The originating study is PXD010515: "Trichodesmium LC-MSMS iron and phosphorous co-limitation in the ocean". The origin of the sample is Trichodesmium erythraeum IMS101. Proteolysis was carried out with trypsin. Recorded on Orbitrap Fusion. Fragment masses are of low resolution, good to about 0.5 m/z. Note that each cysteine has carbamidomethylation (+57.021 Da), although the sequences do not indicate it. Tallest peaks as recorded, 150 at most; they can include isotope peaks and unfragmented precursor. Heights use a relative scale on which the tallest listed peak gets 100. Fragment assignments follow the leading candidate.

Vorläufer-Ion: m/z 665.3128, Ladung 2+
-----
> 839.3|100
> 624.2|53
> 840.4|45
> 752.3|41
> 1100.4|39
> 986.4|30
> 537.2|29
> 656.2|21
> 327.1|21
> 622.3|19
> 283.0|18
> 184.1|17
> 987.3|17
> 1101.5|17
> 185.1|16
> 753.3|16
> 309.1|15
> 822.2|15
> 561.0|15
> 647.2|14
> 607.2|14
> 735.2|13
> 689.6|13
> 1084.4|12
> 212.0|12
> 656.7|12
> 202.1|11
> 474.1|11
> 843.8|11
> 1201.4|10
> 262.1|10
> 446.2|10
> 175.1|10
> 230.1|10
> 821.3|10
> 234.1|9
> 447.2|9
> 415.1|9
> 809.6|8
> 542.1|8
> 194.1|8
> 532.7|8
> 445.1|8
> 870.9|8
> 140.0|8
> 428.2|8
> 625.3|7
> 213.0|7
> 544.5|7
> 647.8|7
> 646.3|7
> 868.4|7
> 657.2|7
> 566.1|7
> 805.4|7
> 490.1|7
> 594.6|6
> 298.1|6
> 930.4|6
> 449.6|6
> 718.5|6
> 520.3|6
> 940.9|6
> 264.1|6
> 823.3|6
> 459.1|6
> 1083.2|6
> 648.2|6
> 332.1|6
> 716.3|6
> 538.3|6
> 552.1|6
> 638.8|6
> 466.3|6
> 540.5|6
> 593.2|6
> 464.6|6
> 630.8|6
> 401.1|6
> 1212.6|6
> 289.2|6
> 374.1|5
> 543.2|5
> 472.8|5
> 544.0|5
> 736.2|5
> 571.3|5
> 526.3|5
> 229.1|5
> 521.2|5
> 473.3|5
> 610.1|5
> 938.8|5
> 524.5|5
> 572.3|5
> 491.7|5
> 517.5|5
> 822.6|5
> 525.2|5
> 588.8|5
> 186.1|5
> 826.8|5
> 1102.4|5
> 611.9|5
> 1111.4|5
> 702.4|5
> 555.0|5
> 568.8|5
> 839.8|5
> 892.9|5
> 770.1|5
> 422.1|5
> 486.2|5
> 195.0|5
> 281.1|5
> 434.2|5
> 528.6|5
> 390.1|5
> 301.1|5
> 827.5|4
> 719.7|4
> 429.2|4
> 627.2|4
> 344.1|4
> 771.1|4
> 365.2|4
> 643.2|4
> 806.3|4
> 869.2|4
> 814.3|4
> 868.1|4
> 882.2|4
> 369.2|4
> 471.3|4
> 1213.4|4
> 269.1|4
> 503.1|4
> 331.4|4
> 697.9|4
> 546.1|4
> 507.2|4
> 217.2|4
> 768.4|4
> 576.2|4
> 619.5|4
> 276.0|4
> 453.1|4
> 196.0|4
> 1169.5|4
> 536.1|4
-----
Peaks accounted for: 175.1 is y1, 202.1 is a2, 212.0 is b2-H2O, 230.1 is b2, 262.1 is y2, 327.1 is b3-NH3, 344.1 is b3, 390.1 is y3, 474.1 is b4-NH3, 537.2 is y4, 538.3 is y4+i, 607.2 is y5-NH3, 624.2 is y5, 625.3 is y5+i, 656.2 is precursor-H2O²⁺, 735.2 is y6-NH3, 736.2 is y6-NH3+i, 752.3 is y6, 753.3 is y6+i, 821.3 is y7-H2O, 822.2 is y7-NH3, 839.3 is y7, 986.4 is y8, 987.3 is y8+i, 1100.4 is y9, 1101.5 is y9+i, 1201.4 is y10
ID: QTNFSQSFQSR
Chance of being right: 99%
Alternative assignments: none
Modified residues: none
Precursor error: +0.1 ppm
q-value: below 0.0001
Order taken from the database: none